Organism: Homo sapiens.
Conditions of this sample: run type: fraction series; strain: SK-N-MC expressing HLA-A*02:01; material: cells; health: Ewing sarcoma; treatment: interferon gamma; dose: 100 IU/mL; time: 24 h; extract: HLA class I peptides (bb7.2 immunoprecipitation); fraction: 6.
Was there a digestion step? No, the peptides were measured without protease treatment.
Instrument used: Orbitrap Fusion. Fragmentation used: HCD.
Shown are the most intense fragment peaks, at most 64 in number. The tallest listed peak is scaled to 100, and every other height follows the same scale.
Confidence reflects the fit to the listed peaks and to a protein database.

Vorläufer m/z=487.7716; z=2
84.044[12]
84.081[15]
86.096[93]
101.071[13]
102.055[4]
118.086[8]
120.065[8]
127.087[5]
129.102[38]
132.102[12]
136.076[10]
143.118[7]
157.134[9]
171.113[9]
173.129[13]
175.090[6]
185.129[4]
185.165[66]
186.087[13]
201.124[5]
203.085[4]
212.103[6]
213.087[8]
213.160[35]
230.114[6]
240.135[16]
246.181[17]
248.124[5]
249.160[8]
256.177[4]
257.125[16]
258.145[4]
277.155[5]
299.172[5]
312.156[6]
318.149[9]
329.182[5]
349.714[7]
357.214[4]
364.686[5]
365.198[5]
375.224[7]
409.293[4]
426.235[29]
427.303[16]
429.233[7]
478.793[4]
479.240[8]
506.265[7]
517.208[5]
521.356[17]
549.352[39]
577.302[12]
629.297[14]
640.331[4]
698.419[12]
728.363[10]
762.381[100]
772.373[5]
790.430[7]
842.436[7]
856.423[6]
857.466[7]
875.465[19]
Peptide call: VLGQAMEKV
Est. probability: 99%
Also possible: nothing close
Modified residues: none; Formula: C42H75N11O13S; Mass error: +2.0 ppm; Matched intensity: 57%; Cleavages seen: 7 of 8; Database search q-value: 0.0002; Residues the ladder does not order: G3-Q4
Matched peaks: y7 at 762.381 | imm. L/I at 86.096 | a2 at 185.165 | b2 at 213.160 | y8 at 875.465 | y2 at 246.181 | int GQA at 257.125 | int EK-H2O at 240.135 | imm. K-NH3 at 84.081 | imm. Q at 101.071 | int GQ at 186.087 | y5 at 577.302 | imm. E-H2O at 84.044 | int LG at 171.113 | y1 at 118.086 | b8^2+ at 429.233 | y3 at 375.224 | int LG-CO at 143.118 | y4 at 506.265 | int AM-CO at 175.090 | int LGQ at 299.172 | int AM at 203.085 | y3-H2O at 357.214 | imm. E at 102.055 | int EK at 258.145